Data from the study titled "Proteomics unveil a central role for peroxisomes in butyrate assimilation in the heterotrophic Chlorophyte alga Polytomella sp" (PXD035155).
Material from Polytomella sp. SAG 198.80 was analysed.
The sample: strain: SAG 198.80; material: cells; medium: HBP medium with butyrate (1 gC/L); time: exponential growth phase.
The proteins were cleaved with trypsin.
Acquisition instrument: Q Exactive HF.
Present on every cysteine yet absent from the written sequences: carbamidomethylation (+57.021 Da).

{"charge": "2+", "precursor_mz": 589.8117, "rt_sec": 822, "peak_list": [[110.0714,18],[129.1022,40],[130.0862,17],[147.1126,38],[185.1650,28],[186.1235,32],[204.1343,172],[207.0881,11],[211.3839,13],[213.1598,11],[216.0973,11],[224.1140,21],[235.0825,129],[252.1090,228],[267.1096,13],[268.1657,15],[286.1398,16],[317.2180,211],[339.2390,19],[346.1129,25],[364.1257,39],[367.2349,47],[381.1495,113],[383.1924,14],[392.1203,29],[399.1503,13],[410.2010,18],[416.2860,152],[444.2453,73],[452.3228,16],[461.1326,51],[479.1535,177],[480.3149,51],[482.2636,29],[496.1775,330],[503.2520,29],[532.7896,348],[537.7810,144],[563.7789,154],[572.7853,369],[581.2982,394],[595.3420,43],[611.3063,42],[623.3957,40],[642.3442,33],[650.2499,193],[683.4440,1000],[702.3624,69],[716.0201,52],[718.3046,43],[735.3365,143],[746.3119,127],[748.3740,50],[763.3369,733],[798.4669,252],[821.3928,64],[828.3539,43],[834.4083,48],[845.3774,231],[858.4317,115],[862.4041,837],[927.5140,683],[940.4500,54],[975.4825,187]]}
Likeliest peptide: NHEDPGIVLGK, probability 0.99
Modifications: none
Calculated mass: 1177.6091 Da
Mass error: -0.2 ppm
Intensity explained: 81%
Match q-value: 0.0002
Measured neutral mass: 1177.609 Da
Order not fixed by the main ion series: P5-G6
Marked peaks:
110.0714  immonium H
129.1022  y1-H2O
130.0862  y1-NH3
147.1126  y1
185.1650  IV-CO internal
186.1235  y2-H2O
204.1343  y2
213.1598  IV internal
224.1140  a2
235.0825  b2-NH3
252.1090  b2
267.1096  HE internal
268.1657  PGI internal
317.2180  y3
364.1257  b3-NH3
367.2349  PGIV internal
381.1495  b3
383.1924  DPGI internal
399.1503  EDPG internal
416.2860  y4
479.1535  b4-NH3
480.3149  PGIVL internal
496.1775  b4
532.7896  y10++
581.2982  precursor-NH3++
650.2499  b6
683.4440  y7
735.3365  a7
746.3119  b7-NH3
763.3369  b7
798.4669  y8
834.4083  a8
845.3774  b8-NH3
862.4041  b8
927.5140  y9
975.4825  b9